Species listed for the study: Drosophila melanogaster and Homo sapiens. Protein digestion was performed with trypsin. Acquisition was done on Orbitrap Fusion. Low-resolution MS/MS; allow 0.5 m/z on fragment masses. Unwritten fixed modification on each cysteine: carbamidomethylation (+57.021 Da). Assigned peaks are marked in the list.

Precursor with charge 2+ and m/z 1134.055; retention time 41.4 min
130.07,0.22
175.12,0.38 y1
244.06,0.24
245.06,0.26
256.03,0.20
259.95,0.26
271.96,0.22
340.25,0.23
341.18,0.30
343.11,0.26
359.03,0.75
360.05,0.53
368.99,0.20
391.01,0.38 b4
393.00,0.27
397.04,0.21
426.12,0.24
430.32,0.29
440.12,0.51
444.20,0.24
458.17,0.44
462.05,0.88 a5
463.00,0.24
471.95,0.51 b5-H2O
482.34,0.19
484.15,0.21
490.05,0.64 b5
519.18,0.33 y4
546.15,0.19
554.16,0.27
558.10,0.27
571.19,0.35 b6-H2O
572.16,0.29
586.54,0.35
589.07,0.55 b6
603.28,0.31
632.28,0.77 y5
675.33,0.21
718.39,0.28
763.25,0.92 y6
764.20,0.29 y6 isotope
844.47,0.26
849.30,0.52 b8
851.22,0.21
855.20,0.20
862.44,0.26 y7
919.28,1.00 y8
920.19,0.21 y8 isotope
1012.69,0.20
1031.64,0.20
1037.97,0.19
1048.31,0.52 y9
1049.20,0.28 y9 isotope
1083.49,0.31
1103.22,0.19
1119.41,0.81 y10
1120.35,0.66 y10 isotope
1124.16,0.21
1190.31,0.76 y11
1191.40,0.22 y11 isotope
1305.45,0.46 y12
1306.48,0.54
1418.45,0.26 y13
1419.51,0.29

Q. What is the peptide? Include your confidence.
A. {"MSDGVVLFIDAAEGVMLNTER": "99%"}

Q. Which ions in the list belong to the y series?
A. y1, y4, y5, y6, y7, y8, y9, y10, y11, y12 and y13.

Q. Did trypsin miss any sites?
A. Missed cleavages: none.